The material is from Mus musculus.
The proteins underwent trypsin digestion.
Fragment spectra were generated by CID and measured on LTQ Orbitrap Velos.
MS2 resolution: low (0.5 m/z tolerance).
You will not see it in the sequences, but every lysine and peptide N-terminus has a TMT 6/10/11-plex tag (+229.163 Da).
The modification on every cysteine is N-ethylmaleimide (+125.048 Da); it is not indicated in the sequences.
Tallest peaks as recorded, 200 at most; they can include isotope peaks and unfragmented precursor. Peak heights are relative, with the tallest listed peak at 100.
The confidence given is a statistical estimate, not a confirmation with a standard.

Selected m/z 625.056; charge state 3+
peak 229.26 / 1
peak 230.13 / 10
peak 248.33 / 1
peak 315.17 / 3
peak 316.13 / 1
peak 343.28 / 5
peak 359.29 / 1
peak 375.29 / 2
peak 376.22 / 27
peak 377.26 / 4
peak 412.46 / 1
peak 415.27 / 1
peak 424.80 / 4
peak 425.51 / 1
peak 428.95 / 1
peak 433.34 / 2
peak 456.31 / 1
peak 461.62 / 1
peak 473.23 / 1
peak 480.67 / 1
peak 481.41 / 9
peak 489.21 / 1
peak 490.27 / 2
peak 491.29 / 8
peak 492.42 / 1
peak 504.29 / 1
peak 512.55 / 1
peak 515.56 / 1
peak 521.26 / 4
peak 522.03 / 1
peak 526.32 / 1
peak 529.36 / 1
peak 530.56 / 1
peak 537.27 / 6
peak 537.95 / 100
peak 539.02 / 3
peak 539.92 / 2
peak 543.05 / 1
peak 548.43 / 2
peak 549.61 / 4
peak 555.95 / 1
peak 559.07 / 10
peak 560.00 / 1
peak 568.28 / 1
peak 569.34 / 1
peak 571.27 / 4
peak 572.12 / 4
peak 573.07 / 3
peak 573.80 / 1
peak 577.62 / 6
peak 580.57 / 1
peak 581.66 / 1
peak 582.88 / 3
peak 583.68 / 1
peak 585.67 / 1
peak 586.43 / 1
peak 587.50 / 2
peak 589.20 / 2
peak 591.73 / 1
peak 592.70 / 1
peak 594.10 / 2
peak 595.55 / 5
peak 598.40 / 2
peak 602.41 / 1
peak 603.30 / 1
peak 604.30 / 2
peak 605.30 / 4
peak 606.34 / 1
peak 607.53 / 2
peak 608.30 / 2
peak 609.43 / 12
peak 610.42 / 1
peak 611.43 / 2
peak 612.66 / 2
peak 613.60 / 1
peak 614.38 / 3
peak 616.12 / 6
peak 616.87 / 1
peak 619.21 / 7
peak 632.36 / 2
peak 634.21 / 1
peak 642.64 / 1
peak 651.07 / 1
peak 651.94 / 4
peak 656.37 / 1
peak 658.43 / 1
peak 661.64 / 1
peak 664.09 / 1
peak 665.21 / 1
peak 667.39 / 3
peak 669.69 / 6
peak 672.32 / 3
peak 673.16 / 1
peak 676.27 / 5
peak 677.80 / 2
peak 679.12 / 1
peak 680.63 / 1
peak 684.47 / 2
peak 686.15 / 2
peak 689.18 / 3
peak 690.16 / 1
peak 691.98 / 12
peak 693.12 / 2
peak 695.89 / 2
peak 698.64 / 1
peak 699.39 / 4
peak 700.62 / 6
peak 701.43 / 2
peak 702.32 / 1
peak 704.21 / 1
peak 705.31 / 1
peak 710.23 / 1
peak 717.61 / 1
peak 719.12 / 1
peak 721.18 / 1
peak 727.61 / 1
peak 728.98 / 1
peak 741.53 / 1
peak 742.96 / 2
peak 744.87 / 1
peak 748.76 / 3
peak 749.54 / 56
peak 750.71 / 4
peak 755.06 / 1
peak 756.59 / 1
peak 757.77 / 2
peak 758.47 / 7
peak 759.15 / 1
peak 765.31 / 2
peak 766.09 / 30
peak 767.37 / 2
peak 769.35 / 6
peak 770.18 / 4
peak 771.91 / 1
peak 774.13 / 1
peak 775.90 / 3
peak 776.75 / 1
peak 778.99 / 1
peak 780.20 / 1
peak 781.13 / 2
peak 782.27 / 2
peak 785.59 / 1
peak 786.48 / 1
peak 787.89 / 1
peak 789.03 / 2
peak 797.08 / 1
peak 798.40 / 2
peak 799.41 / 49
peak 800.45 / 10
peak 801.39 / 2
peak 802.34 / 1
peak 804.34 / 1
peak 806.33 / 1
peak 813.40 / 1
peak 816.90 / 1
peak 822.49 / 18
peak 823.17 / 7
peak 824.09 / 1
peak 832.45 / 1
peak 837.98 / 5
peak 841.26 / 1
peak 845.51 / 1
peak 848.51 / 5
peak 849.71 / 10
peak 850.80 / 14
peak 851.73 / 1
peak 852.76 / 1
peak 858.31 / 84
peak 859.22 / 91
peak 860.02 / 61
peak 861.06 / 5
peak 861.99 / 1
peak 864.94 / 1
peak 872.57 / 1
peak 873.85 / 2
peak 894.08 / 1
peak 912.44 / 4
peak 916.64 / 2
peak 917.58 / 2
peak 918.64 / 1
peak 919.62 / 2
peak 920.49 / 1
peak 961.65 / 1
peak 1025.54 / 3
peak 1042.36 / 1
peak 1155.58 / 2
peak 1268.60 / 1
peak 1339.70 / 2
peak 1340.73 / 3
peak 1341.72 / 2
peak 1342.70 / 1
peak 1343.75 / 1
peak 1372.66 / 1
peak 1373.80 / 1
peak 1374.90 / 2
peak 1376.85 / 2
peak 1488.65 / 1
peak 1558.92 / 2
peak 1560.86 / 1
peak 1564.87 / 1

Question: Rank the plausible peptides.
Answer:
1. ICLDILKDK 0.99

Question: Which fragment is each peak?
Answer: y5^2 = 537.95; b8^2 = 749.54; b4 = 799.41; y8^2 = 766.09; y1 = 376.22; b7^2 = 691.98; b4 isotope = 800.45; y4^2 = 481.41; y2 = 491.29; b1 = 343.28; y3 = 848.51; y6^2 = 595.55; y7^2 = 651.94; b5 = 912.44; y3^2 = 424.80; b2 = 571.27; y1 isotope = 377.26; b6 = 1025.54; b3 = 684.47; y2 isotope = 492.42

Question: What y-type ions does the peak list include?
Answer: y1, y2, y3, y4, y5, y6, y7 and y8.

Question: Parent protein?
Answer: Ubiquitin-conjugating enzyme E2 C (Ube2c, Q9D1C1), residues 113 to 121; the same sequence is also encoded elsewhere (other genes: 1).

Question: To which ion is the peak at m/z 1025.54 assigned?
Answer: Identity of m/z 1025.54: b6 - the first 6 residues (ICLDIL), charge 1+.